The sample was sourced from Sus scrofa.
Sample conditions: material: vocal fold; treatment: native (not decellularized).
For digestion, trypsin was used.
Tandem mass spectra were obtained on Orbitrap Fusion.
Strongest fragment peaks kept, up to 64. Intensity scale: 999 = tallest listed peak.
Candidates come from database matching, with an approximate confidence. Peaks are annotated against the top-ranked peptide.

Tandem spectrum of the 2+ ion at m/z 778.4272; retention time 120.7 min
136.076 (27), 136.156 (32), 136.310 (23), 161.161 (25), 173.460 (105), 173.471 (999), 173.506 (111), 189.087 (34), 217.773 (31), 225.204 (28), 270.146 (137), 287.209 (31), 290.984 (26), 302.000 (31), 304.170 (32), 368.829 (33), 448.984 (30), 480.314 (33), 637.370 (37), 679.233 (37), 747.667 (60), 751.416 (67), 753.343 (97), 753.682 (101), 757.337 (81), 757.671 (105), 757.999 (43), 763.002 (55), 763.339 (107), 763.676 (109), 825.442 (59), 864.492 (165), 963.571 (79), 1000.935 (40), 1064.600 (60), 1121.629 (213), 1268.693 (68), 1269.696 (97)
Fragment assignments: {"136.076": "Y immonium", "189.087": "b2+", "270.146": "b3-H2O+", "637.370": "y5+", "751.416": "y6+", "864.492": "y7+", "963.571": "y8+", "1064.600": "y9+", "1121.629": "y10+", "1268.693": "y11+", "1269.696": "y11+ 13C"}
Suggested sequence: STVFGTVLNYVSLR
Assignment confidence: 99%
PTMs: none
Formula: C71H114N18O21
Calculated monoisotopic mass: 1554.8406 Da
Error: -0.5 ppm
Explained intensity: 29%
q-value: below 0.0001